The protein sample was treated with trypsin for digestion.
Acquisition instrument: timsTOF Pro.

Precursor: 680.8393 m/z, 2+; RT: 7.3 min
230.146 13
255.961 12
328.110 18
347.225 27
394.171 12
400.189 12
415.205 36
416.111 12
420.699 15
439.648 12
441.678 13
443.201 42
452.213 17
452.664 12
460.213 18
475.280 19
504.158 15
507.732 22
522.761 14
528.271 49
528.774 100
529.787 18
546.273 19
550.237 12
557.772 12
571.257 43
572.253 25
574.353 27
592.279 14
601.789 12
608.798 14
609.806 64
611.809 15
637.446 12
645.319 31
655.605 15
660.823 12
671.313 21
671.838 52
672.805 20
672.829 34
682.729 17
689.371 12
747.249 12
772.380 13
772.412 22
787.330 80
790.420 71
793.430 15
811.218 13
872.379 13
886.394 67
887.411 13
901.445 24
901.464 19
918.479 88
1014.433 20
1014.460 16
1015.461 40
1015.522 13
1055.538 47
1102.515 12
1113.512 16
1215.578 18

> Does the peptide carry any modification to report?
Nope.

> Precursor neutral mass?
Subtract 1.00728 from the m/z and multiply the result by 2: 1359.664 Da.

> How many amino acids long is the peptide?
It contains 12 residues.

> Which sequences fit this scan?
AAYHQTDVQVTK
P(correct): 99%

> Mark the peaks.
ion	m/z
y2-H2O	230.146
y3	347.225
b7^2	394.171
a4	415.205
b4	443.201
y4	475.280
b9^2	507.732
y9^2	528.271
b5	571.257
y5	574.353
y10^2	609.806
y11^2	645.319
precursor-H2O^2	671.838
y6	689.371
y7-H2O	772.412
b7	787.330
y7	790.420
b8	886.394
y8-NH3	901.464
y8	918.479
b9	1014.460
y9	1055.538
b10	1113.512

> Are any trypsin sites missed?
No missed sites.

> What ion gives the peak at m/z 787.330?
The identity of the m/z 787.330 peak is b7: the first 7 residues (AAYHQTD), charge 1+.

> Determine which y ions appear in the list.
y3, y4, y5, y6, y7, y8, y9, y10 and y11.